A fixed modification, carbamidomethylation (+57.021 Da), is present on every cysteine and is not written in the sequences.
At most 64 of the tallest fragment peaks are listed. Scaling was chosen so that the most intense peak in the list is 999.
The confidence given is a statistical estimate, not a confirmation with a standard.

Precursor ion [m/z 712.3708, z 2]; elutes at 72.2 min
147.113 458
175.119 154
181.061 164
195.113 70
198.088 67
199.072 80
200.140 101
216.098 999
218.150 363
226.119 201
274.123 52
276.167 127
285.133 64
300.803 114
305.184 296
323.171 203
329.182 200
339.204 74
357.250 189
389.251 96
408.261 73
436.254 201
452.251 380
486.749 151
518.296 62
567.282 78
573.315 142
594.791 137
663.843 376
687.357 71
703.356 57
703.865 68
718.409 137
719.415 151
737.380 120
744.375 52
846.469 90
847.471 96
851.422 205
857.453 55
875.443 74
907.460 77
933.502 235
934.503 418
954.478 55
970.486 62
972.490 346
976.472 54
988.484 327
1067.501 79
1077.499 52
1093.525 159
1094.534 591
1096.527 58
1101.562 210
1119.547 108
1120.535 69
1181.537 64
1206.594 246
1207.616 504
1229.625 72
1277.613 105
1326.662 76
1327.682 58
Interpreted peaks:
y1	147.11
y2	218.15
y3	305.18
y4	452.25
y5	567.28
y7	737.38
y8	851.42
y9	988.48
y10	1101.56
y11	1229.63
y12	1326.66
y12++	663.84
b2	195.11
b3	323.17
b4	436.25
b5	573.32
b6	687.36
b7	744.38
b8	857.45
b9	972.49
b9++	486.75
b10	1119.55
b11	1206.59
b12	1277.61
y2-H2O	200.14
y9-H2O	970.49
b9-H2O	954.48
b11-H2O++	594.79
a4	408.26
p-H2O++	703.36
p-NH3++	703.87
int PQ	226.12
int PQL	339.20
Leading candidate: PPQLHNGLDFSAK
ID confidence: secure, 99%
Modifications: none; Chemical formula: C64H98N18O19; Calculated monoisotopic mass: 1422.7256 Da; Precursor error: +1.0 ppm; Share of listed intensity explained: 51%; Bond coverage: 12 of 12; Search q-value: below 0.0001; From protein: Phosphoenolpyruvate carboxykinase, cytosolic [GTP] (Pck1, P07379); Precursor neutral mass: 1422.727 Da; Order not fixed by the main ion series: none
Apparently also in the isolation window: SQLCSQSLEITR (2+, m/z 711.35): y1 175.12, b2 216.10, y2 276.17, b3 329.18, y3 389.25, y4 518.30, y6 718.41, y7 846.47, y8 933.50, y9 1093.53

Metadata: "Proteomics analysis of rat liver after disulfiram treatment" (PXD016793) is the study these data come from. The material is from Rattus norvegicus. The sample: strain: Sprague-Dawley; material: liver; treatment: none (standard diet alone); dose: 0 mg/kg body weight; medium: standard diet; time: 12 weeks. Protein digestion was performed with trypsin. Peptides were fragmented with HCD and the spectra were recorded on Q Exactive.